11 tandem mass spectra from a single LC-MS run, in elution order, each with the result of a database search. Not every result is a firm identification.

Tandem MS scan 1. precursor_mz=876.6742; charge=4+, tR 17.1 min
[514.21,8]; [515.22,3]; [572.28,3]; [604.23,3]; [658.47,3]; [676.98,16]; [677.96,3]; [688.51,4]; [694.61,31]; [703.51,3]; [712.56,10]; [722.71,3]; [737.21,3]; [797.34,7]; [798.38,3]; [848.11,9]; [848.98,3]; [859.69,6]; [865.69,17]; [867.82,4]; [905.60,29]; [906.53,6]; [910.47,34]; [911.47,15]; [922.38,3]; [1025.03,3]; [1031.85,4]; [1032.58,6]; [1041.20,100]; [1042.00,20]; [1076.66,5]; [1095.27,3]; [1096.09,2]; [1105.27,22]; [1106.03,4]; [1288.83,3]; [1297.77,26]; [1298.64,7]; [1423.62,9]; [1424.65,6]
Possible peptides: {"(tmt)-GDP(ox)GPAGLP(ox)GSQGAP(ox)GTP(ox)GPVGAP(ox)GDAGQRGEP(ox)GSR": 0.35}
Interpreted peaks:
- 572.28: b4
- 658.47: y13++
- 676.98: b13++
- 694.61: y22+++
- 737.21: y24+++
- 797.34: b7
- 798.38: b7 13C
- 848.11: b17++
- 865.69: y28+++
- 905.60: y19++
- 910.47: b8
- 911.47: b8 13C
- 1041.20: y22++
- 1076.66: y23++
- 1095.27: b23++
- 1105.27: y24++
- 1297.77: y28++
- 1423.62: b14
- 1424.65: b14 13C

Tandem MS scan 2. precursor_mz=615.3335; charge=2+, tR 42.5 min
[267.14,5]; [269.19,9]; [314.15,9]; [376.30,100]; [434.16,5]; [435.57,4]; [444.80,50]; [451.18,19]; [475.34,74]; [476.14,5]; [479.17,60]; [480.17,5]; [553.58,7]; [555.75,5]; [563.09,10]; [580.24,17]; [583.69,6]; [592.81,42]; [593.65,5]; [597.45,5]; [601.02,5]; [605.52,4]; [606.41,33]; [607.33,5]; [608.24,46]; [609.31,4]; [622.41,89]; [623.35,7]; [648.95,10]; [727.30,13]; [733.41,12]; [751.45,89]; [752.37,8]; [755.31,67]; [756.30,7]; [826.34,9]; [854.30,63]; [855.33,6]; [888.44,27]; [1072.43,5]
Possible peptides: {"C(nem)LHEFVK(tmt)": 0.99}
Interpreted peaks:
- 314.15: a2
- 376.30: y1
- 444.80: y5++
- 451.18: a3
- 475.34: y2
- 479.17: b3
- 480.17: b3 13C
- 580.24: a4
- 605.52: y3-NH3
- 606.41: precursor-H2O++
- 608.24: b4
- 609.31: b4 13C
- 622.41: y3
- 623.35: y3 13C
- 727.30: a5
- 733.41: y4-H2O
- 751.45: y4
- 752.37: y4 13C
- 755.31: b5
- 756.30: b5 13C
- 826.34: a6
- 854.30: b6
- 855.33: b6 13C
- 888.44: y5

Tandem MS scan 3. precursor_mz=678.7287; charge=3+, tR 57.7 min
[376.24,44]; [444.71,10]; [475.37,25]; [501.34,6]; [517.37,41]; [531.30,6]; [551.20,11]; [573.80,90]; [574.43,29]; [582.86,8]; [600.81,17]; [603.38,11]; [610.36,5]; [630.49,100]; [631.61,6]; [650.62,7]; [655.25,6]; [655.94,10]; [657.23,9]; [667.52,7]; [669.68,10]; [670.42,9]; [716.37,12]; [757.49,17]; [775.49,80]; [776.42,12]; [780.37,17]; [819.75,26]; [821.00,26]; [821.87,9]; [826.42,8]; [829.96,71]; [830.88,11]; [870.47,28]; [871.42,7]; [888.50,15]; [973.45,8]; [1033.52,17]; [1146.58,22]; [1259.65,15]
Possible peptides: {"(tmt)-QIENGVYLIN(deam)GQVK(tmt)": 0.95}
Interpreted peaks:
- 376.24: y1
- 444.71: y6++
- 475.37: y2
- 501.34: y7++
- 517.37: b7++
- 573.80: b8++
- 582.86: y8++
- 603.38: y3
- 630.49: b9++
- 716.37: b11++
- 757.49: y5-H2O
- 775.49: y5
- 776.42: y5 13C
- 780.37: b12++
- 821.00: b13-H2O++
- 829.96: b13++
- 870.47: b6
- 871.42: b6 13C
- 888.50: y6
- 1033.52: b7
- 1146.58: b8
- 1259.65: b9

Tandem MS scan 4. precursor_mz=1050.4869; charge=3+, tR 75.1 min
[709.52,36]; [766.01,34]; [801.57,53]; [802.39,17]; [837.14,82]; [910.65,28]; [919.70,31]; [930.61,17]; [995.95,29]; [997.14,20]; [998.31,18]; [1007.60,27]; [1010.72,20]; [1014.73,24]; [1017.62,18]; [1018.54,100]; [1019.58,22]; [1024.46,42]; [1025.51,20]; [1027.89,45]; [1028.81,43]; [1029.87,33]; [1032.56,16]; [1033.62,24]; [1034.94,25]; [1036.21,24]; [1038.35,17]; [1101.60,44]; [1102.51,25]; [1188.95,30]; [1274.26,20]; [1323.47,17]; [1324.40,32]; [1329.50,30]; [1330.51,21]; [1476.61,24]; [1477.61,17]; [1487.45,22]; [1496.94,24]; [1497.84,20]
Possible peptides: {"(tmt)-ATDSHSDSEEELAAFC(nem)PQLDDSTVAR with an M+1 precursor": 0.90}
Interpreted peaks:
- 709.52: b11++
- 766.01: b12++
- 801.57: b13++
- 837.14: b14++
- 910.65: b15++
- 995.95: y17++
- 1024.46: b16++
- 1101.60: y10
- 1102.51: y10 13C
- 1329.50: y11
- 1330.51: y11 13C
- 1476.61: y12
- 1477.61: y12 13C
- 1487.45: b25++

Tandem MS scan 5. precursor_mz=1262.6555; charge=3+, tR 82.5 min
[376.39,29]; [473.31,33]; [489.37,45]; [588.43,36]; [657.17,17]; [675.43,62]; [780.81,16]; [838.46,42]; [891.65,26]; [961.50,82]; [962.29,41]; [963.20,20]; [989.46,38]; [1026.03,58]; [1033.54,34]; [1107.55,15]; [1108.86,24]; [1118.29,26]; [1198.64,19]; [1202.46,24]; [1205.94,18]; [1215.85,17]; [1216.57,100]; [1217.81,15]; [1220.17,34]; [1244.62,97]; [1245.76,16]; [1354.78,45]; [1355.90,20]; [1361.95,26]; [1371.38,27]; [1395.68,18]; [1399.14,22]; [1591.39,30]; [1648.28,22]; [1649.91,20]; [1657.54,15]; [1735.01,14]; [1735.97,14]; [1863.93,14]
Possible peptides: {"(tmt)-EEEQEDLTK(tmt)DMDEPSPVPNVEEVTLPK(tmt) with an M+1 precursor": 0.90}
Interpreted peaks:
- 376.39: y1
- 473.31: y2
- 780.81: b9++
- 838.46: b10++
- 961.50: b12++
- 989.46: b6
- 1026.03: b13++
- 1118.29: b15++
- 1216.57: b17++
- 1354.78: y10
- 1355.90: y10 13C
- 1371.38: b20++
- 1399.14: y21++
- 1591.39: b24-H2O++
- 1648.28: b25-NH3++ or b25-H2O++
- 1735.01: y14
- 1735.97: y14 13C
- 1863.93: y15

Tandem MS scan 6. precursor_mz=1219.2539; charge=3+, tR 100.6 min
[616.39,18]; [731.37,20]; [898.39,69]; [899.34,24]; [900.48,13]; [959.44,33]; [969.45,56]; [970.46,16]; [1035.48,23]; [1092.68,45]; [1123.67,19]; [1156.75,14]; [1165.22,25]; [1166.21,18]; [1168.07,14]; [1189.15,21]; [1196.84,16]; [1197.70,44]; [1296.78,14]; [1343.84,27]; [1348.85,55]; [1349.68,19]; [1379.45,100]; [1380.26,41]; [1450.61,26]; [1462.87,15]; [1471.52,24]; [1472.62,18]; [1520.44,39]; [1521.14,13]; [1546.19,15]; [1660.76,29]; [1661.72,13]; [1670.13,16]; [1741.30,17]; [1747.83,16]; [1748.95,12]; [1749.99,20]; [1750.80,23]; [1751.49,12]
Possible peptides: {"(tmt)-SFTSMDAPVMIMNGK(tmt)DEMHDVEDELAQR with an M+1 precursor": 0.85, "(tmt)-SFTSMDAPVMIMN(deam)GK(tmt)DEMHDVEDELAQR": 0.10}
A deamidated peptide is hard to tell from a heavier isotope of the unmodified one.
Interpreted peaks, assuming the first:
- 616.39: y5
- 731.37: y6
- 898.39: b6
- 899.34: b6 13C
- 959.44: y8
- 969.45: b7
- 970.46: b7 13C
- 1035.48: b15++
- 1092.68: b16++
- 1123.67: y17++
- 1343.84: y21++
- 1348.85: b20++
- 1379.45: y22++
- 1462.87: b22++
- 1471.52: y12
- 1472.62: y12 13C
- 1520.44: b23++
- 1546.19: y25++
- 1660.76: y27-H2O++
- 1670.13: y27++
- 1741.30: b27++

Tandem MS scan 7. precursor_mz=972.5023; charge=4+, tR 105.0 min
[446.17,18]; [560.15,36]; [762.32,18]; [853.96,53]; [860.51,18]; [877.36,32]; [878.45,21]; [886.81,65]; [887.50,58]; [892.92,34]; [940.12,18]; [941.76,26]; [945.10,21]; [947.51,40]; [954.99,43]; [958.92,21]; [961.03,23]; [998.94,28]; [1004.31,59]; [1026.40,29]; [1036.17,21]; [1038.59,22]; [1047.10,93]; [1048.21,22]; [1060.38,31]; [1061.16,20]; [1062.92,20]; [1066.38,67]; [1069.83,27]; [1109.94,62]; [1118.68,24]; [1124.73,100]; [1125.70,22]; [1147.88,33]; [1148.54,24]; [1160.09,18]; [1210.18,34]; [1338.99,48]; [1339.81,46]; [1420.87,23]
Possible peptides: {"(tmt)-LQEESDLELAK(tmt)ETFGVNNTVYGIDAMNPSSR with an M+1 precursor": 0.55}
Interpreted peaks:
- 446.17: y4
- 560.15: y5
- 762.32: y7
- 877.36: y8
- 878.45: y8 13C
- 1026.40: b7-H2O
- 1047.10: y10
- 1048.21: y10 13C
- 1124.73: b16++
- 1210.18: y11
- 1338.99: b20++

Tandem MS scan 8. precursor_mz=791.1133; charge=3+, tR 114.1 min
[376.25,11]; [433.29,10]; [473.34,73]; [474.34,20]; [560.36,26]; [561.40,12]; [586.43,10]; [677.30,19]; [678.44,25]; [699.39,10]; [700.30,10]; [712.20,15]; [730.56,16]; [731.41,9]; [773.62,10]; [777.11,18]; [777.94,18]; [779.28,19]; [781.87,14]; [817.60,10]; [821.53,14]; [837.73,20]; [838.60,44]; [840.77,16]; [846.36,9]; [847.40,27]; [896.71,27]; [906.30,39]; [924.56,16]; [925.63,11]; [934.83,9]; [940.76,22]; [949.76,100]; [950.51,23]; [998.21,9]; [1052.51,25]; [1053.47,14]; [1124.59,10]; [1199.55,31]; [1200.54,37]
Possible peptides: {"(tmt)-EYGVFVQFPSGLSGLSPK(tmt) with an M+1 precursor": 0.95}
Interpreted peaks:
- 376.25: y1
- 473.34: y2
- 474.34: y2 13C
- 560.36: y3
- 561.40: y3 13C
- 586.43: y10++
- 678.44: b4
- 730.56: y5
- 731.41: y5 13C
- 773.62: y13++
- 817.60: y6
- 847.40: y14++
- 896.71: y15++
- 906.30: b15++
- 924.56: b6
- 925.63: b6 13C
- 940.76: b16-H2O++
- 949.76: b16++
- 1052.51: b7
- 1053.47: b7 13C
- 1199.55: b8

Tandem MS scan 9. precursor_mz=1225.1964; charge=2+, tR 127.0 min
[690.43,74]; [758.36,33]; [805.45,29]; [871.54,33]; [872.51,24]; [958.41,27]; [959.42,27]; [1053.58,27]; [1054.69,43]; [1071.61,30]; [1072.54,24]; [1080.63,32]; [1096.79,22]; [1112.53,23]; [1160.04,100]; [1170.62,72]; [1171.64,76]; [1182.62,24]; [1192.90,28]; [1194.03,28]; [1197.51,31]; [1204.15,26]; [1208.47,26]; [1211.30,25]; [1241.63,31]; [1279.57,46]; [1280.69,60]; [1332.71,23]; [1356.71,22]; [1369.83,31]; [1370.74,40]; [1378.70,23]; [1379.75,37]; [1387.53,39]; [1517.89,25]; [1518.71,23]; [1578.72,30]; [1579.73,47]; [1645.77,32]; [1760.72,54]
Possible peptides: {"(tmt)-ASEQILSLVAQFQN(deam)NSK(tmt)L": 0.45, "(tmt)-ASEQILSLVAQ(deam)FQNNSK(tmt)L": 0.20, "(tmt)-ASEQILSLVAQFQ(deam)NNSK(tmt)L": 0.15, "(tmt)-ASEQILSLVAQFQNN(deam)SK(tmt)L": 0.10}
The fragments leave the site open.
Interpreted peaks, assuming the first:
- 690.43: y4
- 758.36: b5
- 805.45: y5
- 871.54: b6
- 958.41: b7
- 1053.58: b8-H2O
- 1054.69: b8-NH3
- 1071.61: b8
- 1072.54: b8 13C
- 1080.63: y7
- 1170.62: b9
- 1208.47: y8
- 1241.63: b10
- 1279.57: y9
- 1369.83: b11
- 1378.70: y10
- 1578.72: y12

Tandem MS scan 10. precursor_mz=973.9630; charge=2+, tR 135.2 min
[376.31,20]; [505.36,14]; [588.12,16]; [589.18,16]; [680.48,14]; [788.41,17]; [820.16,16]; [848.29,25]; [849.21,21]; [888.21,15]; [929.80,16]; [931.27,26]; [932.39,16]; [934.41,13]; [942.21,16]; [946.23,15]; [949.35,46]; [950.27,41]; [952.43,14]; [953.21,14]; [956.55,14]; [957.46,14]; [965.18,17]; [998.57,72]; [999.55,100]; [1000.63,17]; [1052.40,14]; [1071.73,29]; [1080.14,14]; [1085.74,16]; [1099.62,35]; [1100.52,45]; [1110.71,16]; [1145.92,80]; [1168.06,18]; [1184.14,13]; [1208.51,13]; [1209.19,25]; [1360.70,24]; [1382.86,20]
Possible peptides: {"C(nem)C(nem)MPYTPIC(nem)IAK(tmt)": 0.80}
Interpreted peaks:
- 376.31: y1
- 588.12: b3
- 680.48: y9++
- 788.41: y4
- 848.29: b5
- 931.27: b6-H2O
- 932.39: b6-H2O 13C
- 949.35: b6
- 965.18: precursor-H2O++
- 998.57: y6
- 1099.62: y7

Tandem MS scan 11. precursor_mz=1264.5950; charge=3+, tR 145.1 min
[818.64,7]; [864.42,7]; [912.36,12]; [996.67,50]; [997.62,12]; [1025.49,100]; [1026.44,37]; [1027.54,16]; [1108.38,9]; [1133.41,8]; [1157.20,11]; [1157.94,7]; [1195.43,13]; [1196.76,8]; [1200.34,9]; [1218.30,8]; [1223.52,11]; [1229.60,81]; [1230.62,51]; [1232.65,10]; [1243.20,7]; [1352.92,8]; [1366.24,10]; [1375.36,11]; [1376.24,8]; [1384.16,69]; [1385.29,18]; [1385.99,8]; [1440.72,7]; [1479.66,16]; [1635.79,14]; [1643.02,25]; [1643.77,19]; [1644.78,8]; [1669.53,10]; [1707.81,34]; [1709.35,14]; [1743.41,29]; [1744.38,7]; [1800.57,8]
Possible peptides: {"(tmt)-MLQFYIPEVEGVEQVMDDDESDEK(tmt)EANSS": 0.90}
Interpreted peaks:
- 864.42: y6
- 912.36: b5
- 996.67: b15++
- 1025.49: b6
- 1026.44: b6 13C
- 1108.38: y8
- 1157.20: y19++
- 1195.43: y9
- 1223.52: a8
- 1384.16: y23++
- 1440.72: y24++
- 1479.66: b10
- 1635.79: b12
- 1643.02: b24++
- 1669.53: y13
- 1707.81: b25++
- 1743.41: b26++
- 1800.57: y14

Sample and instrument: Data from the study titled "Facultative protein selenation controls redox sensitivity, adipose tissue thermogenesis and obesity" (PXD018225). Species: Mus musculus. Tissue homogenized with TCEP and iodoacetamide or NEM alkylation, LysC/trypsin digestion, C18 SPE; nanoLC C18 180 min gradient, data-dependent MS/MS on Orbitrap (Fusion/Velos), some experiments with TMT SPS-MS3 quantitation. The proteins were cleaved with trypsin. Instrument and fragmentation method: LTQ Orbitrap Velos, CID. Fragment m/z values are accurate only to about 0.5.